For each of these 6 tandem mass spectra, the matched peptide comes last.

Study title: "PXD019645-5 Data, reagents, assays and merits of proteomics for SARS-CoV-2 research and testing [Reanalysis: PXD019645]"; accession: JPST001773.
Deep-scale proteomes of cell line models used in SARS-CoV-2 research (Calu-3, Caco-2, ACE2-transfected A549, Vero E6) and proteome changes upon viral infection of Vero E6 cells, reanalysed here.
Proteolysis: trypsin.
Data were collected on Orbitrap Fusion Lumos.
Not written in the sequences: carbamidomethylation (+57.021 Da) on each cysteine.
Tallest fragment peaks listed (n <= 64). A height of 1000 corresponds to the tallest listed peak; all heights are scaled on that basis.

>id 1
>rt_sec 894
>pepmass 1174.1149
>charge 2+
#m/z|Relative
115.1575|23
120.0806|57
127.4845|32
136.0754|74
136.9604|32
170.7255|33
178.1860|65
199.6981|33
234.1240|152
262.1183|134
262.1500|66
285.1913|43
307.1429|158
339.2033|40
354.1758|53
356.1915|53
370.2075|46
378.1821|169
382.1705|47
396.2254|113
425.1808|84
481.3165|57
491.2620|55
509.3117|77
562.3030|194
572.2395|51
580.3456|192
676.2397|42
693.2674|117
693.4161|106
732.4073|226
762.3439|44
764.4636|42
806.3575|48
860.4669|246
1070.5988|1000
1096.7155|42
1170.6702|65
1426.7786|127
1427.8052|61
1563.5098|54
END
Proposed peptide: NFYGGNGIVGAQVPLGAGIALACK
Probability correct: 90%
Explained intensity: 67%; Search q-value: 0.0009
Fragment ions: 307.1429 y2, 378.1821 y3, 491.2620 y4, 562.3030 y5, 732.4073 y7, 860.4669 y9, 1070.5988 y11, 262.1183 b2, 425.1808 b3, 693.2674 b7-NH3, 806.3575 b8-NH3, 234.1240 a2, 339.2033 internal PLGA, 356.1915 internal VGAQ, 396.2254 internal AQVP, 120.0806 immonium F, 136.0754 immonium Y

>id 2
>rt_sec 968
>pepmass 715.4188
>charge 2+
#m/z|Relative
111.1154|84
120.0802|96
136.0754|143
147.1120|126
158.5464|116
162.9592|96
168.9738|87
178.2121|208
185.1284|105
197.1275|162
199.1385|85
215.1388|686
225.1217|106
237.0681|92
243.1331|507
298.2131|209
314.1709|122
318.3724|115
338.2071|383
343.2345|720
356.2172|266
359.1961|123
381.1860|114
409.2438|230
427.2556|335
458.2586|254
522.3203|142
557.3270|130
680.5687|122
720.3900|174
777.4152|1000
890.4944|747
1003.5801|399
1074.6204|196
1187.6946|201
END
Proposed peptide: EILALIGYVDPVK
Probability correct: 99%
Explained intensity: 82%; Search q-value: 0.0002
Fragment ions: 147.1120 y1, 343.2345 y3, 458.2586 y4, 557.3270 y5, 720.3900 y6, 777.4152 y7, 890.4944 y8, 1003.5801 y9, 1074.6204 y10, 1187.6946 y11, 243.1331 b2, 356.2172 b3, 427.2556 b4, 225.1217 b2-H2O, 338.2071 b3-H2O, 409.2438 b4-H2O, 215.1388 a2, 185.1284 internal LA, 197.1275 internal PV, 298.2131 internal ILA, 136.0754 immonium Y

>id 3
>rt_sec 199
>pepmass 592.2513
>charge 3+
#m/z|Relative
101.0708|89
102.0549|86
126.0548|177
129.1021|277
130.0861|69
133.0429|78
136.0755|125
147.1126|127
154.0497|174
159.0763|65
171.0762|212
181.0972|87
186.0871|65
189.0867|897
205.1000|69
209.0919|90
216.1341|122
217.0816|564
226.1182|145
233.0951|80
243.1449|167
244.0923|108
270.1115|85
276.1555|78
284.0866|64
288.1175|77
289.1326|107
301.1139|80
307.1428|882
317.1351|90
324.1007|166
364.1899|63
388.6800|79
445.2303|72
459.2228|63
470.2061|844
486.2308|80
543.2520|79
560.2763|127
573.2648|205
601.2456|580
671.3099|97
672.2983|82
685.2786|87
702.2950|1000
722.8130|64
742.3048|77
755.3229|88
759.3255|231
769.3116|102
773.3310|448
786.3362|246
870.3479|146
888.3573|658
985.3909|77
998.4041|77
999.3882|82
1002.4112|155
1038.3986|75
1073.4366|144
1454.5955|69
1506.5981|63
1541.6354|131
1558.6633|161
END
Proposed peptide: SENKNEGQDATMYCK
Probability correct: 99%
Explained intensity: 68%; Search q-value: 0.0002
Fragment ions: 147.1126 y1, 307.1428 y2, 470.2061 y3, 601.2456 y4, 773.3310 y6, 888.3573 y7, 722.8130 y12^2, 1558.6633 y13, 217.0816 b2, 459.2228 b4, 573.2648 b5, 759.3255 b7, 1002.4112 b9, 129.1021 y1-H2O, 130.0861 y1-NH3, 289.1326 y2-H2O, 755.3229 y6-H2O, 998.4041 y8-H2O, 999.3882 y8-NH3, 1541.6354 y13-NH3, 685.2786 b6-NH3, 742.3048 b7-NH3, 985.3909 b9-NH3, 189.0867 a2, 186.0871 internal GQ, 205.1000 internal TM-CO, 233.0951 internal TM, 243.1449 internal NK, 244.0923 internal EN, 288.1175 internal DAT, 301.1139 internal NEG, 324.1007 internal YC, 486.2308 internal ENKN, 101.0708 immonium Q, 102.0549 immonium E, 133.0429 immonium C(cam), 136.0755 immonium Y

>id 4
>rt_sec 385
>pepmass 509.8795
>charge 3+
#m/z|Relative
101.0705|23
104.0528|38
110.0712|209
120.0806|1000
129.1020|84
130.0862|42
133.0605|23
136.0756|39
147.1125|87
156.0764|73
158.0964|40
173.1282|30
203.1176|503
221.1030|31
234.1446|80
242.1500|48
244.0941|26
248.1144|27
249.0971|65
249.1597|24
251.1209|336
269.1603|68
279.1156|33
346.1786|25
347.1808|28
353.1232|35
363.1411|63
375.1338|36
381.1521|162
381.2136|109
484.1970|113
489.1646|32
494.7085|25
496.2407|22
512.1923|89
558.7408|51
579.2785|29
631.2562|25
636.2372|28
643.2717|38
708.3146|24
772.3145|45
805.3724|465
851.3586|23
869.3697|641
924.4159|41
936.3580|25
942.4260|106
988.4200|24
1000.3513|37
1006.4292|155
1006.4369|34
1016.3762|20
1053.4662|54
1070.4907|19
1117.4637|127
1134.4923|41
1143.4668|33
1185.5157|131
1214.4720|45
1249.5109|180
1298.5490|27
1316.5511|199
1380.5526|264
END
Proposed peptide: FMDQHPEM(ox)DFSK
Probability correct: 99%
Explained intensity: 76%; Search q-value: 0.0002
Fragment ions: 147.1125 y1, 234.1446 y2, 381.2136 y3, 496.2407 y4, 643.2717 y5, 772.3145 y6, 869.3697 y7, 1006.4292 y8, 1134.4923 y9, 1249.5109 y10, 1380.5526 y11, 279.1156 b2, 129.1020 y1-H2O, 130.0862 y1-NH3, 579.2785 y5-CH4SO, 708.3146 y6-CH4SO, 805.3724 y7-CH4SO, 851.3586 y7-H2O, 942.4260 y8-CH4SO, 988.4200 y8-H2O, 494.7085 y8-H2O^2, 1070.4907 y9-CH4SO, 1117.4637 y9-NH3, 558.7408 y9-H2O^2, 1185.5157 y10-CH4SO, 1316.5511 y11-CH4SO, 251.1209 a2, 244.0941 internal DQ, 375.1338 internal MDQ, 381.1521 internal DQH, 489.1646 internal PEM(ox)D, 512.1923 internal MDQH, 101.0705 immonium Q, 104.0528 immonium M, 110.0712 immonium H, 120.0806 immonium F

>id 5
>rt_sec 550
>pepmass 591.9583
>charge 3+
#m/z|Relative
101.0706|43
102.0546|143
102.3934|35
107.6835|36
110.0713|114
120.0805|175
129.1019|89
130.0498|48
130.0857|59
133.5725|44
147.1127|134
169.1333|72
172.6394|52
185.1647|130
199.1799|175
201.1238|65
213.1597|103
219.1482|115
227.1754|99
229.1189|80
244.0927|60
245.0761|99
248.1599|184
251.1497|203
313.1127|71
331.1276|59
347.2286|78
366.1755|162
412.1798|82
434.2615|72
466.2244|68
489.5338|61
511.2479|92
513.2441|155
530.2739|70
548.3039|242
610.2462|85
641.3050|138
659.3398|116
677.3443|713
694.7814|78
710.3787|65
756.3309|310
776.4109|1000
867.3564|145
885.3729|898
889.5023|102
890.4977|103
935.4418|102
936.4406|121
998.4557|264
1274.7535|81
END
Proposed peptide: LHDFQDEIVENSVTK
Probability correct: 99%
Explained intensity: 78%; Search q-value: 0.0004
Fragment ions: 147.1127 y1, 248.1599 y2, 347.2286 y3, 434.2615 y4, 548.3039 y5, 677.3443 y6, 776.4109 y7, 889.5023 y8, 251.1497 b2, 366.1755 b3, 513.2441 b4, 641.3050 b5, 756.3309 b6, 885.3729 b7, 998.4557 b8, 129.1019 y1-H2O, 130.0857 y1-NH3, 659.3398 y6-H2O, 867.3564 b7-H2O, 185.1647 internal IV-CO, 201.1238 internal VT, 213.1597 internal IV, 229.1189 internal VE, 244.0927 internal QD, 245.0761 internal DE, 101.0706 immonium Q, 102.0546 immonium E, 110.0713 immonium H, 120.0805 immonium F, 890.4977 y8+i

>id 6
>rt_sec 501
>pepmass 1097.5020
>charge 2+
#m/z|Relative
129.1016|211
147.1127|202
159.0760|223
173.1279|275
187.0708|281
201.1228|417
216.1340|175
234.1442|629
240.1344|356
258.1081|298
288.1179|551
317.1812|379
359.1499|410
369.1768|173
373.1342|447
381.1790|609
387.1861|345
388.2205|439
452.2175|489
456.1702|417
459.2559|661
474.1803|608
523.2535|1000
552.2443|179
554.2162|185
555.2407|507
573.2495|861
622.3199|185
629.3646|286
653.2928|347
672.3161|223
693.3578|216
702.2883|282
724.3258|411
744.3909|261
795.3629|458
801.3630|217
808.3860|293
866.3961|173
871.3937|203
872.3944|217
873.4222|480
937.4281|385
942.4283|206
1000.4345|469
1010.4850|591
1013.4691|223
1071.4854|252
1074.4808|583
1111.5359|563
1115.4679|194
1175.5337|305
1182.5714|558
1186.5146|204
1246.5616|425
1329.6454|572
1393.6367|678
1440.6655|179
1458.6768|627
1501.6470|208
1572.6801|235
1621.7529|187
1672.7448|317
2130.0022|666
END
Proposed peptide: VTGEADVEFATHEDAVAAM(ox)SK
Probability correct: 99%
Explained intensity: 71%; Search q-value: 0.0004
Fragment ions: 147.1127 y1, 234.1442 y2, 381.1790 y3, 452.2175 y4, 523.2535 y5, 622.3199 y6, 693.3578 y7, 808.3860 y8, 937.4281 y9, 1074.4808 y10, 1175.5337 y11, 1246.5616 y12, 1393.6367 y13, 1621.7529 y15, 201.1228 b2, 387.1861 b4, 573.2495 b6, 672.3161 b7, 801.3630 b8, 1501.6470 b14, 1572.6801 b15, 129.1016 y1-H2O, 216.1340 y2-H2O, 317.1812 y3-CH4SO, 388.2205 y4-CH4SO, 459.2559 y5-CH4SO, 629.3646 y7-CH4SO, 744.3909 y8-CH4SO, 1010.4850 y10-CH4SO, 1111.5359 y11-CH4SO, 1182.5714 y12-CH4SO, 1329.6454 y13-CH4SO, 1458.6768 y14-CH4SO, 240.1344 b3-H2O, 369.1768 b4-H2O, 555.2407 b6-H2O, 173.1279 a2, 159.0760 internal TG, 187.0708 internal GE, 258.1081 internal GEA, 288.1179 internal TGE, 373.1342 internal GEAD